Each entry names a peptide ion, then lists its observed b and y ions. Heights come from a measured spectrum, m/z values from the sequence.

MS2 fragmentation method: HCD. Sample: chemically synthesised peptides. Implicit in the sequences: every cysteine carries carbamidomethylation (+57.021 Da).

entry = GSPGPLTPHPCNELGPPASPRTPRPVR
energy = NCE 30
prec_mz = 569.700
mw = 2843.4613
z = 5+
#m/z Relative assignment
667.686 999 y18+++
745.724 549 y20+++
694.399 539 y13++
444.262 330 y12+++
617.362 330 y11++
665.889 320 y12++
463.269 260 y13+++
779.406 230 y21+++
1001.026 210 y18++
581.992 200 y16+++
635.336 200 y17+++
817.101 200 y22+++
713.373 170 y19+++
750.942 170 y14++
145.061 130 b2
868.459 130 y24+++
299.135 110 b4
543.978 80 y15+++
849.452 60 y23+++
175.119 50 y1
872.484 50 y16++
707.372 40 b8
371.240 20 y3
533.317 20 y9++
568.836 20 y10++
242.114 10 b3
489.801 10 y8++

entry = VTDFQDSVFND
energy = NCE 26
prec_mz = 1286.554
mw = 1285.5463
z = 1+
#m/z Relative assignment
793.336 999 b7
892.405 862 b8
706.304 835 b6
591.277 671 b5
463.219 383 b4
316.150 356 b3
395.156 329 y3
1039.473 301 b9
824.342 178 y7
1153.516 137 b10
581.257 110 y5
201.123 96 b2
248.088 96 y2
494.225 96 y4
696.284 96 y6
971.411 68 y8

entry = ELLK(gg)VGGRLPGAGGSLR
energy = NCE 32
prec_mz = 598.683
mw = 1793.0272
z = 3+
#m/z Relative assignment
598.847 999 y13++
549.312 789 y12++
719.916 410 y14++
776.458 280 y15++
714.389 150 y8
243.134 100 b2
520.802 70 y11++
357.698 50 y8++
617.337 50 y7
175.119 40 y1
489.278 30 y5
598.356 30 b4
288.203 20 y2
560.315 20 y6
827.473 20 y9
492.291 10 y10++
833.000 10 y16++

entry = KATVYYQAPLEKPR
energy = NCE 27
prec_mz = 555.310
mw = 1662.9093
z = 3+
#m/z Relative assignment
370.227 999 y6++
739.446 932 y6
768.414 300 y13++
563.319 266 b5
732.896 266 y12++
925.478 233 b8
427.724 200 b7++
726.382 200 b6
810.483 200 y7
854.441 200 b7
405.745 166 y7++
529.309 166 y4
632.838 166 y10++
400.255 133 b4
642.393 133 y5
363.695 100 b6++
463.243 100 b8++
551.306 100 y9++
200.139 67 b2
272.172 67 y2
682.372 67 y11++
938.542 33 y8